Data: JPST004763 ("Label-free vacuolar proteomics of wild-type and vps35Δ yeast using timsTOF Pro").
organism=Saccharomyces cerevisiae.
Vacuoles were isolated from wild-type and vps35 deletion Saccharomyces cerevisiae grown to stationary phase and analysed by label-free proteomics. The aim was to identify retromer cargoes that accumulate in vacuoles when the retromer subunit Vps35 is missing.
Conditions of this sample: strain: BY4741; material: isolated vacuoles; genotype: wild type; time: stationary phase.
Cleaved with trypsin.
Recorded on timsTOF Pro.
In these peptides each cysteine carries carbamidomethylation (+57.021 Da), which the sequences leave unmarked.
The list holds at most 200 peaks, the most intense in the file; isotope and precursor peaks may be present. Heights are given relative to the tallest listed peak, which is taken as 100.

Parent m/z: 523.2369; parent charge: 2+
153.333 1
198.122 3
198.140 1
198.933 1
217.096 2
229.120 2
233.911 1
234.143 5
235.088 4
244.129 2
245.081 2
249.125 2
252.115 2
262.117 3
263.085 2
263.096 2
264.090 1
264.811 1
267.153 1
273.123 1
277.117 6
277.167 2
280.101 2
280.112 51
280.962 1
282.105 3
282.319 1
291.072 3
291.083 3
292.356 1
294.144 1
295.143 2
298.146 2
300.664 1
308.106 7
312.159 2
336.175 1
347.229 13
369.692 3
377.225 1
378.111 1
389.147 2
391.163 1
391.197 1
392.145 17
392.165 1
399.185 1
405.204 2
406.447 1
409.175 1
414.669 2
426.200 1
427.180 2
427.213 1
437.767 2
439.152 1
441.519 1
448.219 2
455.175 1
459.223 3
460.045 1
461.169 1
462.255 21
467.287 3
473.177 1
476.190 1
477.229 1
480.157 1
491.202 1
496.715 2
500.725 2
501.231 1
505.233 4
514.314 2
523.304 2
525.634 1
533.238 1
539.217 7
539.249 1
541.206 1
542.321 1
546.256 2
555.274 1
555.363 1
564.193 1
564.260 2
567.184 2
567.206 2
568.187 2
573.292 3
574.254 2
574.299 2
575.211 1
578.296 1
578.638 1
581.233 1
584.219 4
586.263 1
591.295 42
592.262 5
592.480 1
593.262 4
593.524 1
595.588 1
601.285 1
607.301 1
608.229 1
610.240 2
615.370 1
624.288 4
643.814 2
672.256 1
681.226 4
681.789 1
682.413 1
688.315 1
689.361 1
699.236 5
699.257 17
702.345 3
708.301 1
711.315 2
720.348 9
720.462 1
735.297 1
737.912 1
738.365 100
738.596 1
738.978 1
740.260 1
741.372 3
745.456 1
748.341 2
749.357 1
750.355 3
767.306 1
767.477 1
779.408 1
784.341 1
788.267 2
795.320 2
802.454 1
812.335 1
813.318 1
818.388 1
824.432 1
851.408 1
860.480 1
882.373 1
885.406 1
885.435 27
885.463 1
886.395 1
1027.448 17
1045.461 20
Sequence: CFFEDLSK
How sure: 0.99
Mods: only the fixed ones
Error: +0.6 ppm
Taxon: Saccharomyces cerevisiae
Explained peaks: int. DL at 229.12; y2 at 234.14; int. FE-CO at 249.13; int. FE at 277.12; a2 at 280.11; int. FF at 295.14; b2 at 308.11; y3 at 347.23; y6^2 at 369.69; int. FED at 392.15; a3 at 427.18; b3 at 455.18; y4 at 462.26; int. FFED at 539.22; y5-H2O at 573.29; y5-H2O iso1 at 574.30; b4 at 584.22; y5 at 591.30; b5-H2O at 681.23; b5 at 699.24; y6-H2O at 720.35; y6 at 738.37; b6 at 812.34; y7 at 885.44; precursor at 1045.46